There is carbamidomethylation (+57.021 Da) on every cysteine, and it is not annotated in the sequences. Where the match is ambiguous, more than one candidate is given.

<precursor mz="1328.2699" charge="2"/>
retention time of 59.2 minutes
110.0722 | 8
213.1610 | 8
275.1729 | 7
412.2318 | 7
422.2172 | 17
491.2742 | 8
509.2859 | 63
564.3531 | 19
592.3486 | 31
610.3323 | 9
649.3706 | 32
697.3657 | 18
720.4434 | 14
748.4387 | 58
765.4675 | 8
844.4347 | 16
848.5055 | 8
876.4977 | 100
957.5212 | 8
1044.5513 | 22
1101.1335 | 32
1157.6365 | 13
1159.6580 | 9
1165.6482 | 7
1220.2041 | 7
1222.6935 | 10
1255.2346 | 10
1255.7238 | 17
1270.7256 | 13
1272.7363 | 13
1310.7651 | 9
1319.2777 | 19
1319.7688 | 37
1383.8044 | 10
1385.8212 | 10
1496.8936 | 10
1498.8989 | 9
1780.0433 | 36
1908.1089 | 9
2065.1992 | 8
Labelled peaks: immonium H (110.0722) | b2 (213.1610) | y3 (275.1729) | y4 (412.2318) | int HGVQ (422.2172) | y5 (509.2859) | a5 (564.3531) | b5 (592.3486) | y6 (610.3323) | b6 (649.3706) | y7 (697.3657) | a7 (720.4434) | b7 (748.4387) | y8 (844.4347) | a8 (848.5055) | b8 (876.4977) | y9 (957.5212) | y10 (1044.5513) | y21 2+ (1101.1335) | y11 (1157.6365) | b11 (1159.6580) | y22 2+ (1165.6482) | y12 (1270.7256) | b12 (1272.7363) | precursor-H2O 2+ (1319.2777) | precursor-NH3 2+ (1319.7688) | y13 (1383.8044) | b13 (1385.8212) | y14 (1496.8936) | b14 (1498.8989) | y17 (1780.0433) | y18 (1908.1089)
Proposed peptides:
* VLIEHGVQPSVIILLSLFSTPHGAK, probability 0.99
Modifications: none
Formula: C124H203N31O33
Calculated monoisotopic mass: 2654.5160 Da
Precursor error: +3.5 ppm
Matched intensity: 90%
From protein: Uracil phosphoribosyltransferase homolog (UPRT, Q96BW1)

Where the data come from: The biological material was derived from Homo sapiens. The proteins underwent trypsin digestion. These are HCD spectra.